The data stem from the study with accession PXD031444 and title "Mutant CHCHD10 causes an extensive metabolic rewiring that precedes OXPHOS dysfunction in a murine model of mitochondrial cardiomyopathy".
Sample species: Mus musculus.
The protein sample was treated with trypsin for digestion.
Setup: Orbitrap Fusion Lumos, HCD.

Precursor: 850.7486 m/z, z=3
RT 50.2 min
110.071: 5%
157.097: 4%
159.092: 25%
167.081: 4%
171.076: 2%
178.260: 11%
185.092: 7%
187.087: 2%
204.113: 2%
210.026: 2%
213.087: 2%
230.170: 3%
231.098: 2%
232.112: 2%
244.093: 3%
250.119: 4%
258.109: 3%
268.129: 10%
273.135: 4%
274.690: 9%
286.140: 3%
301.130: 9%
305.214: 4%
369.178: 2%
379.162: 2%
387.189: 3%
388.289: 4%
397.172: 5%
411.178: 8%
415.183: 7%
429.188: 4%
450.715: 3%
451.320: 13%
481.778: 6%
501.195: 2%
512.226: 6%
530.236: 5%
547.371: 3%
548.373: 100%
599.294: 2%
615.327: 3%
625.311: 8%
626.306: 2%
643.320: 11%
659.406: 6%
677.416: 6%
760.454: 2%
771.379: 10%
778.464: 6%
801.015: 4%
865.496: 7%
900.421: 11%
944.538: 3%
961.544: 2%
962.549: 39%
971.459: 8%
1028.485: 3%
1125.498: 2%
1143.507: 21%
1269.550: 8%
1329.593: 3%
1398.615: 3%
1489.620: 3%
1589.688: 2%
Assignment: HYQTIQEAGDWC[+57.0215]VPSTEPK[+304.2071]
Assignment confidence: secure, 99%
Modifications: carbamidomethylation on C12 and a TMTpro tag on K19 | Matched intensity: 85% | Cleavages seen: 17 of 18 | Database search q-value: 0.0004 | Protein match: [Pyruvate dehydrogenase (acetyl-transferring)] kinase isozyme 2, mitochondrial (Pdk2, Q9JK42) | Measured neutral mass: 2549.224 Da | Stretches of unproven order: H1-Y2
Annotated peaks: [(110.071, "imm H"), (157.097, "internal PS-CO"), (159.092, "imm W"), (167.081, "internal PS-H2O"), (185.092, "internal PS"), (213.087, "internal TE-H2O"), (231.098, "internal TE"), (244.093, "internal AGD"), (258.109, "internal QE"), (268.129, "internal PST-H2O"), (273.135, "a2"), (274.690, "y2²⁺"), (286.140, "internal PST"), (301.130, "b2"), (305.214, "cleaved tag"), (411.178, "b3-H2O"), (415.183, "internal PSTE"), (429.188, "b3"), (450.715, "b7²⁺"), (451.320, "y1"), (481.778, "y6²⁺"), (512.226, "b4-H2O"), (530.236, "b4"), (548.373, "y2"), (615.327, "a5"), (625.311, "b5-H2O"), (643.320, "b5"), (659.406, "y3-H2O"), (677.416, "y3"), (760.454, "y4-H2O"), (771.379, "b6"), (778.464, "y4"), (865.496, "y5"), (900.421, "b7"), (944.538, "y6-H2O"), (962.549, "y6"), (971.459, "b8"), (1028.485, "b9"), (1125.498, "b10-H2O"), (1143.507, "b10"), (1329.593, "b11"), (1489.620, "b12")]